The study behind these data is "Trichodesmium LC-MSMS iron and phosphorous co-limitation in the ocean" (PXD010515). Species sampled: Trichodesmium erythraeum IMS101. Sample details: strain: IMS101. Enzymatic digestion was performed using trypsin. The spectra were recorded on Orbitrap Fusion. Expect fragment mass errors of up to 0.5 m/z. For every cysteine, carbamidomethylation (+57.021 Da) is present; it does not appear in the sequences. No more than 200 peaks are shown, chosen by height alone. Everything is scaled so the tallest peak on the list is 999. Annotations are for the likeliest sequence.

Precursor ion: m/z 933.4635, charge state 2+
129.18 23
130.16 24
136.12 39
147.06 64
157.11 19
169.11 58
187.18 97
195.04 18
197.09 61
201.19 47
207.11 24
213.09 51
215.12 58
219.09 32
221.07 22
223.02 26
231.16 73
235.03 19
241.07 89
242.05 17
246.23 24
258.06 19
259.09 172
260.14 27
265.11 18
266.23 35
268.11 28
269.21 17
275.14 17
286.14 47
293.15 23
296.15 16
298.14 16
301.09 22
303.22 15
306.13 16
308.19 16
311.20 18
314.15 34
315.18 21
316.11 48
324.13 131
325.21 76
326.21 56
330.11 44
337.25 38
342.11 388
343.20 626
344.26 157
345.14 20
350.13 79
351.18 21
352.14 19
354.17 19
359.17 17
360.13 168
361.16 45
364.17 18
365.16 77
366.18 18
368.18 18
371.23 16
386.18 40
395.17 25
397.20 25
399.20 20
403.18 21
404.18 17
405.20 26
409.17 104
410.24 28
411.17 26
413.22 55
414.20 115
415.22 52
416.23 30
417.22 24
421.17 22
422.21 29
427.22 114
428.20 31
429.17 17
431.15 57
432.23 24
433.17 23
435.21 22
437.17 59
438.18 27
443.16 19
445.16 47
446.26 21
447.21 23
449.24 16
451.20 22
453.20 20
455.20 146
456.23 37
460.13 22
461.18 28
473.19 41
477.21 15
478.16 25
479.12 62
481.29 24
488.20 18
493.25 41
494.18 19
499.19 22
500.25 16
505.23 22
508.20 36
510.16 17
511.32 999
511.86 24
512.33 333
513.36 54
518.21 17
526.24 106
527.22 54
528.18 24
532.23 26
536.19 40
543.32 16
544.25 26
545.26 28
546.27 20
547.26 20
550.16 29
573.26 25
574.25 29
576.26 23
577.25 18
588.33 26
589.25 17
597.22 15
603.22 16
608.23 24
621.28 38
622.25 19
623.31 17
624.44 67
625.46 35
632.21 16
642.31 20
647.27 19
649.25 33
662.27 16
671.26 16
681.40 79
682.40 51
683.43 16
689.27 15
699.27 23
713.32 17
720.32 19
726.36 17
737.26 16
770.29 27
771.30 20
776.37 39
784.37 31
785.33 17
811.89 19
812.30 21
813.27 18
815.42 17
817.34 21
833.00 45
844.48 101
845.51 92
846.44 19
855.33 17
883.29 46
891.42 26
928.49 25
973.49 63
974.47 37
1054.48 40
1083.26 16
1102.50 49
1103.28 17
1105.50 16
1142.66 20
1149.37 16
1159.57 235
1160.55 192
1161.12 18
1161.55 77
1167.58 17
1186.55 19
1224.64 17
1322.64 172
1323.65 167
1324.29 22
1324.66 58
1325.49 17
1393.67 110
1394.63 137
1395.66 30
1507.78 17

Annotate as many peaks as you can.
147.06: y1 +K, 246.23: y2 +V, 343.20: y3 +P, 414.20: y4 +A, 511.32: y5 +P, 624.44: y6 +I, 681.40: y7 +G, 844.48: y8 +Y, 973.49: y9 +E, 1102.50: y10 +E, 1159.57: y11 +G, 1322.64: y12 +Y, 1393.67: y13 +A, 259.09: b2 +EE, 360.13: b3 +T, 473.19: b4 +I, 544.25: b5 +A, 397.20: y4-NH3, 493.25: y5-H2O, 241.07: b2-H2O, 342.11: b3-H2O, 455.20: b4-H2O, 526.24: b5-H2O, 231.16: a2, 445.16: a4, 136.12: immonium Y, 361.16: b3 iso1, 456.23: b4-H2O iso1, 625.46: y6 iso1, 974.47: y9 iso1, 1160.55: y11 iso1, 1323.65: y12 iso1

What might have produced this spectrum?
* EETIAYGEEYGIPAPVK (99%)

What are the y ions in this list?
y1, y2, y3, y4, y5, y6, y7, y8, y9, y10, y11, y12 and y13.

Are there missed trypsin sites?
The peptide contains none.

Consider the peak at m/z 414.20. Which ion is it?
m/z 414.20 is identified as y4, representing the last 4 residues (APVK), charge 1+.

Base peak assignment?
The identity of the m/z 511.32 peak is y5: the last 5 residues (PAPVK), charge 1+.